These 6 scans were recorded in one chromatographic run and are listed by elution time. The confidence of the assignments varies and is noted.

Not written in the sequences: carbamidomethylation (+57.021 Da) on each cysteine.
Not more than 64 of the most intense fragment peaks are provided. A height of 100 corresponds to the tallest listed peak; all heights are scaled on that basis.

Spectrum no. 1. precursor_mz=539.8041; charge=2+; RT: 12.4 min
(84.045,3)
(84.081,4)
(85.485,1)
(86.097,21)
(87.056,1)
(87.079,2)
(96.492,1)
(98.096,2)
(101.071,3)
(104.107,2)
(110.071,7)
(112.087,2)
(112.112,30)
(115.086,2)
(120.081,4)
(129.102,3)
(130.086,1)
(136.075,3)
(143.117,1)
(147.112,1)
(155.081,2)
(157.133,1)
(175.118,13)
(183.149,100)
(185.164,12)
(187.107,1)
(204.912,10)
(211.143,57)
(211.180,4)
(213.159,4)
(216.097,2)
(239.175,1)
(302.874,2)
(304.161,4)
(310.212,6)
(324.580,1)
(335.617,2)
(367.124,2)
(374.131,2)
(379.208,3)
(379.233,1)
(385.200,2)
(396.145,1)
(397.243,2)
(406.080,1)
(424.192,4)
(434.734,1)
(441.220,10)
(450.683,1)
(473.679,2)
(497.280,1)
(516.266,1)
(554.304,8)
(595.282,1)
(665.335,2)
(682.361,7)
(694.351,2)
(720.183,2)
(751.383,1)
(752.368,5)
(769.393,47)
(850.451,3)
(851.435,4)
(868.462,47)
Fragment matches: {"a2": 183.15, "b2": 211.14, "y6": 769.39, "y7": 868.46, "L/I immonium": 86.10, "y1": 175.12, "LV-CO internal": 185.16, "y3": 441.22, "y4": 554.30, "H immonium": 110.07, "y5": 682.36, "b3": 310.21, "y6-NH3": 752.37, "y2": 304.16, "LV internal": 213.16, "y7-NH3": 851.44, "y3-NH3": 424.19, "QLH internal": 379.21, "Q immonium": 101.07, "E-H2O immonium": 84.05, "y7-H2O": 850.45, "y6++": 385.20, "SQ internal": 216.10, "b4": 397.24, "R-NH3 immonium": 112.09, "y5-NH3": 665.34, "b4-H2O": 379.23, "y6-H2O": 751.38, "VS internal": 187.11, "y7++": 434.73}
Candidates, best first:
#1 [Delta:H(2)C(2)]-ALVSQLHER 0.80

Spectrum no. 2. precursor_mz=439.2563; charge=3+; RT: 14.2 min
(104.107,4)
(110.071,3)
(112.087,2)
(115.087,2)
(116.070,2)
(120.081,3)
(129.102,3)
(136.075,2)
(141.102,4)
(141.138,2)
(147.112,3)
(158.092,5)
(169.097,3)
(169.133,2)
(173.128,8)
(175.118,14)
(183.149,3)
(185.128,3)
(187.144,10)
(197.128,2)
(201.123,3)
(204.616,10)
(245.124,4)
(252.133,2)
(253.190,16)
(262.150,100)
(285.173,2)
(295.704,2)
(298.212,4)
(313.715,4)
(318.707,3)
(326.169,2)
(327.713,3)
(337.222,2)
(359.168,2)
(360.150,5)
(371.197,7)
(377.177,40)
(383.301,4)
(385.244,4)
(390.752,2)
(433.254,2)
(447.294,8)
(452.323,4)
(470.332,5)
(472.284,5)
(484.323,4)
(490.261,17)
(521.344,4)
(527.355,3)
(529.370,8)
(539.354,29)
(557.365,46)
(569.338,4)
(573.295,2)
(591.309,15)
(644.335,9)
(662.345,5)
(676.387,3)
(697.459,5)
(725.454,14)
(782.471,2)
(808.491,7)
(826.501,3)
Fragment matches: nothing assigned
Candidates, best first: unidentified

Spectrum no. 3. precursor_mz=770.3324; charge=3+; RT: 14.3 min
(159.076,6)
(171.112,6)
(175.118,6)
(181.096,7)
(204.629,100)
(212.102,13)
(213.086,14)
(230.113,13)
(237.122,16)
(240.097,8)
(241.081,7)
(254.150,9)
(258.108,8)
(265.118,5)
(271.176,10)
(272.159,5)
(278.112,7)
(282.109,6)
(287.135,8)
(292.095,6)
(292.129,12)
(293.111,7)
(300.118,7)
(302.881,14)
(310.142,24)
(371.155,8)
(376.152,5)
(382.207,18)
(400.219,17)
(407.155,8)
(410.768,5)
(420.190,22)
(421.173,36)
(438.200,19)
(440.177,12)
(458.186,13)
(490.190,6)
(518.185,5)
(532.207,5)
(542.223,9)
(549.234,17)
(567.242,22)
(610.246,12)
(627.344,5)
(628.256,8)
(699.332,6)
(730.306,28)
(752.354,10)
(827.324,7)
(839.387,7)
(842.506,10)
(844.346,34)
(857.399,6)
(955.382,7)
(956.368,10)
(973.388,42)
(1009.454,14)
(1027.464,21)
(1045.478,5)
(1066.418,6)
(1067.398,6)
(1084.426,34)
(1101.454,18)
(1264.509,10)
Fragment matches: {"y7": 973.39, "y3-NH3": 421.17, "y8-NH3": 1084.43, "y6": 844.35, "y5": 730.31, "y2": 310.14, "y4": 567.24, "y3-H2O": 420.19, "b11-H2O": 1027.46, "y3": 438.20, "b4-H2O": 382.21, "y8": 1101.45, "b4": 400.22, "y4-H2O": 549.23, "TY-CO internal": 237.12, "PD internal": 213.09, "PDSAS internal": 458.19, "TQ internal": 230.11, "TQ-H2O internal": 212.10, "y2-H2O": 292.13, "y7-NH3": 956.37, "b8-H2O": 752.35, "y9": 1264.51, "y8-H2O++": 542.22, "b3-H2O": 254.15, "PDSA internal": 371.16, "QE-H2O internal": 240.10, "GTQ internal": 287.14, "QE internal": 258.11, "ENY internal": 407.16, "y16++": 955.38, "PDS internal": 300.12, "b9-H2O": 839.39, "y2-NH3": 293.11, "y6-NH3": 827.32, "NY internal": 278.11, "b9": 857.40, "b2": 171.11, "QM[Dioxidation] internal": 292.10, "GT internal": 159.08, "b7": 699.33, "PDS-H2O internal": 282.11, "TY internal": 265.12, "b11": 1045.48, "b3": 272.16}
Candidates, best first:
#1 LGTQPDSASSTYQENYEQM[Dioxidation]K 0.90
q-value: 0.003

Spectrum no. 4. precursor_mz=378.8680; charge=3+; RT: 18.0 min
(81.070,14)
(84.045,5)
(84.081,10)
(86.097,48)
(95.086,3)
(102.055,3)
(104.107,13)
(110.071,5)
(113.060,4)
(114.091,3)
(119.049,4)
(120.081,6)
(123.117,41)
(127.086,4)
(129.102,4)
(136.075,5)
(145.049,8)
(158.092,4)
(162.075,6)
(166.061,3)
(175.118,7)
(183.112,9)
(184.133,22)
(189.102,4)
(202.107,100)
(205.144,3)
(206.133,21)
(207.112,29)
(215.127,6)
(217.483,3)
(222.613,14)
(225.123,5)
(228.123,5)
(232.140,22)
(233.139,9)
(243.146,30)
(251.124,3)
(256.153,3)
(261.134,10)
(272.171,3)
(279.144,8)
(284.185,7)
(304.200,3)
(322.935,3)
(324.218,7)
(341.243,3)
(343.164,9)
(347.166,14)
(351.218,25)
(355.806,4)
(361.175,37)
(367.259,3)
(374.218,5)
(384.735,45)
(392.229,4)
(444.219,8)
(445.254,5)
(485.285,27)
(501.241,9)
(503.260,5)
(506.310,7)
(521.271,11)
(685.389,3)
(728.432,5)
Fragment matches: {"L/I immonium": 86.10, "y2": 232.14, "y4++": 222.61, "y3": 347.17, "b4": 521.27, "b2-H2O": 261.13, "y5": 501.24, "b2": 279.14, "y4": 444.22, "y1": 175.12, "H immonium": 110.07, "b3-H2O": 374.22, "E-H2O immonium": 84.05, "b4-H2O": 503.26, "b3": 392.23, "y1-NH3": 158.09, "E immonium": 102.06, "a1": 114.09, "y5++": 251.12}
Candidates, best first:
#1 [Acetyl]-VHIEIGPDGR 0.85
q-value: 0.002

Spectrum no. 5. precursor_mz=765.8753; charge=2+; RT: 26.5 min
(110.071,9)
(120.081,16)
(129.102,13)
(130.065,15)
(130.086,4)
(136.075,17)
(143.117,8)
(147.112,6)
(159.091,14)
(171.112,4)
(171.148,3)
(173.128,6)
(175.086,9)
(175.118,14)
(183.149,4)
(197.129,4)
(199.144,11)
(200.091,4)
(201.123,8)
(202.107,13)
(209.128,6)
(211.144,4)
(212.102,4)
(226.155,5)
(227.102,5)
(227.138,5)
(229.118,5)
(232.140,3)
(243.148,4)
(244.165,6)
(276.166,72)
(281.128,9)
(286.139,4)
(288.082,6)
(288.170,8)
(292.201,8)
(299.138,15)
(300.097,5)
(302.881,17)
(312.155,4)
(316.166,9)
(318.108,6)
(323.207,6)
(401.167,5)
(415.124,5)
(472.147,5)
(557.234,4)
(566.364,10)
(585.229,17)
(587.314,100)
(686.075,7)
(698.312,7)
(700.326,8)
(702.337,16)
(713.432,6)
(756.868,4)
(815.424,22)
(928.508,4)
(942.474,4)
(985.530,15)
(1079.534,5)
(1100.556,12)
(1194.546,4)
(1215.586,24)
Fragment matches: {"y5": 587.31, "y2": 276.17, "y11": 1215.59, "y7": 815.42, "b5-H2O": 585.23, "y6": 702.34, "y9": 985.53, "W immonium": 159.09, "y1": 175.12, "y10": 1100.56, "b2": 316.17, "y12-H2O++": 700.33, "a2": 288.17, "ID-CO internal": 201.12, "GI-CO internal": 143.12, "b6-H2O": 698.31, "DDG internal": 288.08, "W[Oxidation]D internal": 318.11, "DDGI internal": 401.17, "ID internal": 229.12, "DGI internal": 286.14, "DPV internal": 312.16, "y8": 928.51, "PV internal": 197.13, "GI internal": 171.11, "parent-H2O++": 756.87}
Candidates, best first:
#1 LW[Oxidation]DDGIIDPVDTR 0.75

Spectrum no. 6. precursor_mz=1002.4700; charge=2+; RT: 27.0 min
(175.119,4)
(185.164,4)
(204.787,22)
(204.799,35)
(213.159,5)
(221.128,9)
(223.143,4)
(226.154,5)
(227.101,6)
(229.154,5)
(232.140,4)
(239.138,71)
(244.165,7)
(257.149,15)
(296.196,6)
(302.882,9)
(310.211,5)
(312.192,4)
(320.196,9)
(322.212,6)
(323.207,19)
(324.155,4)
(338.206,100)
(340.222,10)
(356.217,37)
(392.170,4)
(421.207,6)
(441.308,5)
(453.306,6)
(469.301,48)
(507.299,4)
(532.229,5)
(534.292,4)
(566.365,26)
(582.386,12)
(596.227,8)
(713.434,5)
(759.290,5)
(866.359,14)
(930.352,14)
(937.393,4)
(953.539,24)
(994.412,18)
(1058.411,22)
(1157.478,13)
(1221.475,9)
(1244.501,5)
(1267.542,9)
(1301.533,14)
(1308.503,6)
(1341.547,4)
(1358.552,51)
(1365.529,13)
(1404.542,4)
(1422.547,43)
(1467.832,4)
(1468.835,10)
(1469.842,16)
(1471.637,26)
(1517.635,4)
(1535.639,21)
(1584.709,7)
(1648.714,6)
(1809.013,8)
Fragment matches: {"b3-H2O": 338.21, "b2-H2O": 239.14, "y14-CH4SO": 1358.55, "b4": 469.30, "y14": 1422.55, "b3": 356.22, "y15-CH4SO": 1471.64, "y10": 1058.41, "y15": 1535.64, "y10-CH4SO": 994.41, "b2": 257.15, "y8-CH4SO": 866.36, "y8": 930.35, "y13-CH4SO": 1301.53, "y13": 1365.53, "y11-CH4SO": 1157.48, "b5": 582.39, "y11": 1221.48, "y5": 596.23, "y16-CH4SO": 1584.71, "y16": 1648.71, "y12": 1308.50, "a2": 229.15, "a4": 441.31, "y12-CH4SO": 1244.50, "y6": 759.29, "VI internal": 213.16, "y5-CH4SO": 532.23, "VI-CO internal": 185.16, "y3": 392.17, "y14-H2O": 1404.54, "y9-CH4SO": 937.39, "y15-H2O": 1517.64, "y2": 232.14, "y1": 175.12}
Candidates, best first:
#1 [Acetyl]-ITVIIGGSYGAGNYGM[Oxidation]CGR 0.90
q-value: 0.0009

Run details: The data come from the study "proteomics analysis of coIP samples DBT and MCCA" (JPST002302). The sample analysed here came from Mus musculus. Experimental condition: treatment: anti-MCCA antibody pull-down. The digestion used trypsin. Fragmentation: HCD; instrument: Q Exactive.